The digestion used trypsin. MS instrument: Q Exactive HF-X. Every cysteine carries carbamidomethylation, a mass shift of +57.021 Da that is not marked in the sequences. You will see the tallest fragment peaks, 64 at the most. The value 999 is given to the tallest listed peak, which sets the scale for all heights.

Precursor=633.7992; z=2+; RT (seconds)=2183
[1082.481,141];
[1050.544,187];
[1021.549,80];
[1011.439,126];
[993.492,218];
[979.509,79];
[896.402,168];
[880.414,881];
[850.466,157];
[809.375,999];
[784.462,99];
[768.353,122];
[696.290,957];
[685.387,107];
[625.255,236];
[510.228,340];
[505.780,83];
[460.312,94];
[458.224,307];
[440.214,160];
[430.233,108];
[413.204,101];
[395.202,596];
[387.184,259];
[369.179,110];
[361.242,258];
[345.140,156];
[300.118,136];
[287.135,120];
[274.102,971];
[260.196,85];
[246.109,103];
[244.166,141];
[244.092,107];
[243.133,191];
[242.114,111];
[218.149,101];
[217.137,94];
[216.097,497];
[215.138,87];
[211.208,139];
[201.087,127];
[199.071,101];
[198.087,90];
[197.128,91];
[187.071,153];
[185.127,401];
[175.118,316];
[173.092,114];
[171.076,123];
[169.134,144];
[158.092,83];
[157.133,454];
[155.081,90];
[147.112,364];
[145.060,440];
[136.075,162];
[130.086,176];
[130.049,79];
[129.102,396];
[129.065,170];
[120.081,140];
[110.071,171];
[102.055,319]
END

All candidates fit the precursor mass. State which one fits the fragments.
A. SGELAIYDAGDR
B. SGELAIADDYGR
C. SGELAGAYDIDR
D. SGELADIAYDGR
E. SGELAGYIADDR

SGELAIADDYGR, candidate B. Count the b and y ions that match: 9 for A, 12 for B, 8 for C, 9 for D and 8 for E.

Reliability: almost certain
Matched peaks:
809.38,y(7)+
274.10,b(3)+
696.29,y(6)+
880.41,y(8)+
395.20,y(3)+
157.13,int. LA-CO
145.06,b(2)+
185.13,int. LA
510.23,y(4)+
102.06,imm. E
175.12,y(1)+
458.22,b(5)+
387.18,b(4)+
625.26,y(5)+
993.49,y(9)+
243.13,int. EL
136.08,imm. Y
440.21,b(5)-H2O+
187.07,int. GE
369.18,b(4)-H2O+
246.11,a(3)+
215.14,int. EL-CO
158.09,y(1)-NH3+
Likely also present: TNAENEFVTIK, 2+, precursor 633.32. Ions: y(1)+ 147.11, b(2)+ 216.10, y(2)+ 260.20, b(3)+ 287.14, y(3)+ 361.24, y(4)+ 460.31, y(7)+ 850.47, y(8)+ 979.51, y(9)+ 1050.54